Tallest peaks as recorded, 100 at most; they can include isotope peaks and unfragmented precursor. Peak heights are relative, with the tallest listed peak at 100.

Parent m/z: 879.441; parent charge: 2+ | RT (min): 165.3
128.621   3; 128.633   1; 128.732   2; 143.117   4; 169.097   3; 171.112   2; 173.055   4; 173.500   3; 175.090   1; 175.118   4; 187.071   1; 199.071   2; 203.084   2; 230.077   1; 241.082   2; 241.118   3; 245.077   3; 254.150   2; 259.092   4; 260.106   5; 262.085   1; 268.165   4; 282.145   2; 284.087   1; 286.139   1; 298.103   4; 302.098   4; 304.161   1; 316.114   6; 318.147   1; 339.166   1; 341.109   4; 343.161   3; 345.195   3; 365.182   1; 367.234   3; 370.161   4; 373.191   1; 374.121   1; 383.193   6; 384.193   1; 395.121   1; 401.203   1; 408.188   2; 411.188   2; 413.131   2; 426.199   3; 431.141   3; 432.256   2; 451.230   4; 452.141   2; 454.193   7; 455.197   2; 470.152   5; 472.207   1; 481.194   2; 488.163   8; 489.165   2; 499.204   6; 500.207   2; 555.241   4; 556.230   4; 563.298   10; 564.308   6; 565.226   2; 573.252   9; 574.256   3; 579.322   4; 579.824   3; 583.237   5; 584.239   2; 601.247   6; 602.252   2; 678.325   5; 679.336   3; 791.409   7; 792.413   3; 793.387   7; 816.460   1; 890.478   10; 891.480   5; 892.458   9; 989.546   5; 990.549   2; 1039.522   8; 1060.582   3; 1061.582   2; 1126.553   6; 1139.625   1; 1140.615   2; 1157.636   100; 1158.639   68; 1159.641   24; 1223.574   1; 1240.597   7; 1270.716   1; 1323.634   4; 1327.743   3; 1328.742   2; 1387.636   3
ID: GDEEGIPAVVIDMSGLR
How sure: firm, 99%
Mods: none
Molecular formula: C74H124N20O27S
Calculated monoisotopic mass: 1756.8665 Da
Intensity explained: 70%
Protein match: Plastin-2 (Lcp1, Q61233)
Protein positions: 310-326
Taxon: Mus musculus
Observed mass: 1756.867 Da
Labelled peaks: {"143.117": "int. GI-CO", "169.097": "int. PA", "171.112": "int. GI", "173.055": "b2", "175.118": "y1", "187.071": "int. EG", "241.082": "int. EE-H2O", "245.077": "int. DE", "259.092": "int. EE", "268.165": "int. GIP", "284.087": "b3-H2O", "298.103": "int. EEG-H2O", "302.098": "b3", "316.114": "int. EEG", "367.234": "int. PAVV", "374.121": "int. DEE", "413.131": "b4-H2O", "431.141": "b4", "432.256": "y4", "470.152": "b5-H2O", "488.163": "b5", "489.165": "b5 13C", "563.298": "y5", "573.252": "a6", "574.256": "a6 13C", "579.322": "y11^2", "579.824": "y11^2 13C", "583.237": "b6-H2O", "584.239": "b6-H2O 13C", "601.247": "b6", "602.252": "b6 13C", "678.325": "y6", "791.409": "y7", "792.413": "y7 13C", "890.478": "y8", "891.480": "y8 13C", "989.546": "y9", "990.549": "y9 13C", "1060.582": "y10", "1061.582": "y10 13C", "1139.625": "y11-H2O", "1140.615": "y11-NH3", "1157.636": "y11", "1158.639": "y11 13C", "1159.641": "y11 13C2", "1270.716": "y12", "1327.743": "y13", "1328.742": "y13 13C"}

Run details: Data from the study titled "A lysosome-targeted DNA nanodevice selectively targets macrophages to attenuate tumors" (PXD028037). Taxon: Mus musculus. The peptides result from digestion with trypsin. The measurements used Orbitrap Fusion Lumos as the mass spectrometer and HCD for fragmentation.